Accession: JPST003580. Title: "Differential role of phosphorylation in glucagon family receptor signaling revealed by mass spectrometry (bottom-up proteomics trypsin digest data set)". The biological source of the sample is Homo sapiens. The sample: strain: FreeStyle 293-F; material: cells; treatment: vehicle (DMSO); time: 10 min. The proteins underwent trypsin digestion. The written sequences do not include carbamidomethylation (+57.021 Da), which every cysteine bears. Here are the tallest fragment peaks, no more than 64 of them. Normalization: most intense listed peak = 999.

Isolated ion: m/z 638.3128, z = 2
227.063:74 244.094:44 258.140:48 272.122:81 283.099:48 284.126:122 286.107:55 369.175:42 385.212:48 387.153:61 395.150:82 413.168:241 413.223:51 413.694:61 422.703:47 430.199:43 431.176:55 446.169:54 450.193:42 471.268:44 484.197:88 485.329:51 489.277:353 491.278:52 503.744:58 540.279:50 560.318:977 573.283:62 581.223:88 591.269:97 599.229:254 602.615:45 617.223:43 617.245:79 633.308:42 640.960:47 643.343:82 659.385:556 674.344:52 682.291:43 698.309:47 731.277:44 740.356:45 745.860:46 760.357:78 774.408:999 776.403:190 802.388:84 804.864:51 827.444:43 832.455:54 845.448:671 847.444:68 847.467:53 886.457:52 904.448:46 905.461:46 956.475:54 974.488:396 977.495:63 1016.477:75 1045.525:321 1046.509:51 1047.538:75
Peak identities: 489.277 = y4, 560.318 = y5, 659.385 = y6, 774.408 = y7, 845.448 = y8, 974.488 = y9, 1045.525 = y10, 431.176 = b4, 617.245 = b6, 471.268 = y4-H2O, 827.444 = y8-H2O, 956.475 = y9-H2O, 284.126 = b3-H2O, 413.168 = b4-H2O, 599.229 = b6-H2O, 272.122 = internal AEA, 387.153 = internal AEAD
Best candidate: ETAEADVASLNR
Confidence in the match: 99%
Modifications: none
Elemental formula: C51H86N16O22
Mass error: +0.6 ppm
Share of listed intensity explained: 65%
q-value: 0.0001
Stretches of unproven order: E1-T2, S9-R12